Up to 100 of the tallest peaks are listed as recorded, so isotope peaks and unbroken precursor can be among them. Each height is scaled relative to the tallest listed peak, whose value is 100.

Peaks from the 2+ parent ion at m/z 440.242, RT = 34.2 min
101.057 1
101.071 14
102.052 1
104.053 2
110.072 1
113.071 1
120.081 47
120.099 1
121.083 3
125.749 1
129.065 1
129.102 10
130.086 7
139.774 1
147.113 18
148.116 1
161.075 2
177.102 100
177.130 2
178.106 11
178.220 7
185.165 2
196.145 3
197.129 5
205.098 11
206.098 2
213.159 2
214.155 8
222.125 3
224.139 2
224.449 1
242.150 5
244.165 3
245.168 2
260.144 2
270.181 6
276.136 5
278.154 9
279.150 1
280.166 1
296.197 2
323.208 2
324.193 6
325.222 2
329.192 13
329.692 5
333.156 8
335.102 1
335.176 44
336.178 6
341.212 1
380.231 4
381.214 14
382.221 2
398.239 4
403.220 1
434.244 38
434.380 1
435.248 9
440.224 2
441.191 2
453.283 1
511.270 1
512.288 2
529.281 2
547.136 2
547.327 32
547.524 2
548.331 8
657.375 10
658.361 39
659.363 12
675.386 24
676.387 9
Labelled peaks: immonium Q = 101.071, immonium M = 104.053, immonium F = 120.081, immonium F M+1 = 121.083, y1-18 = 129.102, y1-17 = 130.086, y1 = 147.113, y1 M+1 = 148.116, a2 = 177.102, a2 M+1 = 178.106, internal IV-28 = 185.165, b2 = 205.098, internal IV = 213.159, internal QI-28 = 214.155, internal QI = 242.150, y2-18 = 260.144, internal IVG = 270.181, internal FQ = 276.136, y2 = 278.154, b3 = 333.156, y3 = 335.176, y3 M+1 = 336.178, internal QIVG = 398.239, y7-17^2+ = 403.220, y4 = 434.244, y4 M+1 = 435.248, y5 = 547.327, y5 M+1 = 548.331, y6-17 = 658.361, y6-17 M+1 = 659.363, y6 = 675.386, y6 M+1 = 676.387
Peptide call: GFQIVGMK
Confidence: 99%
Modifications: none | Theoretical neutral mass: 878.4684 Da | Share of listed intensity explained: 81% | Cleavages seen: 6 of 7 | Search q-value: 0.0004 | Protein: Uncharacterized protein (I4F81_012741, A0ACC3CK54) | Location: 31-38

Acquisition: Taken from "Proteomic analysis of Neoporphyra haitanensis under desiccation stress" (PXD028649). The biological source of the sample is Pyropia haitanensis. The study asks how the intertidal red alga Neoporphyra haitanensis responds at the protein level to desiccation and rehydration cycling. Thalli were air-dried to set relative water contents and then rehydrated. These runs compare fully hydrated thalli with thalli dried to 5% relative water content, using label-free proteomics. Recorded for this sample: material: thalli; treatment: hydrated (control). Protease used: trypsin. Run on Orbitrap Fusion Lumos, fragmented with HCD.